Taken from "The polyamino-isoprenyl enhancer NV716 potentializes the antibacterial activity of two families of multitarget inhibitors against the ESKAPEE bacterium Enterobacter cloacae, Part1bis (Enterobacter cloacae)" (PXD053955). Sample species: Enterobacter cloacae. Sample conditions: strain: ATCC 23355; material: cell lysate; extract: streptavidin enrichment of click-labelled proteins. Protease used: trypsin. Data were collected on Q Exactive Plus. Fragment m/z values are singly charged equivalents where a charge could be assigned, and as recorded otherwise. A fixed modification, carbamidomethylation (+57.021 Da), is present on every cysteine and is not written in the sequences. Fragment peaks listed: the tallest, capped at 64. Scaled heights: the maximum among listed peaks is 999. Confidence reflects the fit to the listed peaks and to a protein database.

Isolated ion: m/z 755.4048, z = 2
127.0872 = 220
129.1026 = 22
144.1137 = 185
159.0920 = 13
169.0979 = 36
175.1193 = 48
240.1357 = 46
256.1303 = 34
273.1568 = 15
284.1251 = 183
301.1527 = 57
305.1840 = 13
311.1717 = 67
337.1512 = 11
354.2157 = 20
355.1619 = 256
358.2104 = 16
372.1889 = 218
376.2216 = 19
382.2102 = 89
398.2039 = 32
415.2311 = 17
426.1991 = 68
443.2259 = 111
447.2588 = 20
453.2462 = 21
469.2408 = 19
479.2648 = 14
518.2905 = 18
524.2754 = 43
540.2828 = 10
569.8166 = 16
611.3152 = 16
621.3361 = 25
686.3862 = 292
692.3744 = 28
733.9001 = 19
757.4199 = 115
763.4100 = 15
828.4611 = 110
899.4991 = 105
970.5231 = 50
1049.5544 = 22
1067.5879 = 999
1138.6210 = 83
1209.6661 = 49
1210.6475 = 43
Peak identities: 305.1840 [y3 +SAK], 376.2216 [y4 +A], 447.2588 [y5 +A], 518.2905 [y6 +A], 686.3862 [y8 +PA], 757.4199 [y9 +A], 828.4611 [y10 +A], 899.4991 [y11 +A], 970.5231 [y12 +A], 1067.5879 [y13 +P], 1138.6210 [y14 +A], 569.8166 [y14++], 1209.6661 [y15 +A], 301.1527 [b2 +K(carb)E], 372.1889 [b3 +A], 443.2259 [b4 +A], 540.2828 [b5 +P], 611.3152 [b6 +A], 129.1026 [y1-H2O], 358.2104 [y4-H2O], 284.1251 [b2-NH3], 355.1619 [b3-NH3], 426.1991 [b4-NH3], 144.1137 [a1], 273.1568 [a2], 415.2311 [a4], 169.0979 [int(AP)], 240.1357 [int(AAP)], 311.1717 [int(AAPA)], 382.2102 [int(PAAAA)], 469.2408 [int(PAAAAS)], 479.2648 [int(PAAAAP)]
Shortlist:
1) K(carb)EAAPAAAAPAAAASAK	fairly high, 90%
PTMs: carbamylation on K1
Molecular formula: C64H108N20O22
Calculated monoisotopic mass: 1508.7947 Da
Explained intensity: 85%
Protein match: Acetyltransferase component of pyruvate dehydrogenase complex (aceF, A0A7H8U924)
Residues: 91-107
Observed mass: 1508.795 Da
Order not shown by the fragments: K1-E2, P10-A11, S15-K17